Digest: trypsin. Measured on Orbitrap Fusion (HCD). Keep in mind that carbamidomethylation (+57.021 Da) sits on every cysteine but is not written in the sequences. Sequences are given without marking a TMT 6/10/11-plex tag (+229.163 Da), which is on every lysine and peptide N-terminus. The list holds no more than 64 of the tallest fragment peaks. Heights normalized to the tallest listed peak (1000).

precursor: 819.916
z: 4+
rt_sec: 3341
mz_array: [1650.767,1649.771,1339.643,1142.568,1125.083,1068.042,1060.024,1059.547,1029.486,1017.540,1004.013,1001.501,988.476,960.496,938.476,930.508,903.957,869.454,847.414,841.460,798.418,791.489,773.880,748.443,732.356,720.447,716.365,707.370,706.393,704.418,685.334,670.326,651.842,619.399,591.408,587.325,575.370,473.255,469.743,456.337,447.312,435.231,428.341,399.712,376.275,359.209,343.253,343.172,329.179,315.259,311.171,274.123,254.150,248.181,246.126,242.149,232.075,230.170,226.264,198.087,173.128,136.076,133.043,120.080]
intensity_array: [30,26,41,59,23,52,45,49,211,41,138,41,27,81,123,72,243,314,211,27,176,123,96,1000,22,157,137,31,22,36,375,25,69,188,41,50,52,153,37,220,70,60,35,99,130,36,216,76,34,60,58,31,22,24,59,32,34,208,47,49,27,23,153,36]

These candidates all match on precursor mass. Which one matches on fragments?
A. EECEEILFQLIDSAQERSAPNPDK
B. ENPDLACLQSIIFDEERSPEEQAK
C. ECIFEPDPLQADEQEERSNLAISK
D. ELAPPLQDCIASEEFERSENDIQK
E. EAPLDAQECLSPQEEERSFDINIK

B

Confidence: near certain
Ions assigned: imm(F) (120.080), imm(C(cam)) (133.043), cleaved tag (230.170), internal AC (232.075), internal LQ (242.149), internal CL-CO (246.126), internal CL (274.123), internal LQS-H2O (311.171), internal LQS (329.179), b1 (359.209), y1 (376.275), y2 (447.312), b2 (473.255), y3 (575.370), y8++ (587.325), y9++ (651.842), internal PDLACL (670.326), b4 (685.334), y4 (704.418), y10++ (716.365), y11++ (773.880), b5 (798.418), a6 (841.460), y12++ (847.414), b6 (869.454), y13++ (903.957), y6 (930.508), y14++ (960.496), y15++ (1004.013), y7 (1017.540), b7 (1029.486), y16++ (1068.042), b8 (1142.568), b10-H2O (1339.643)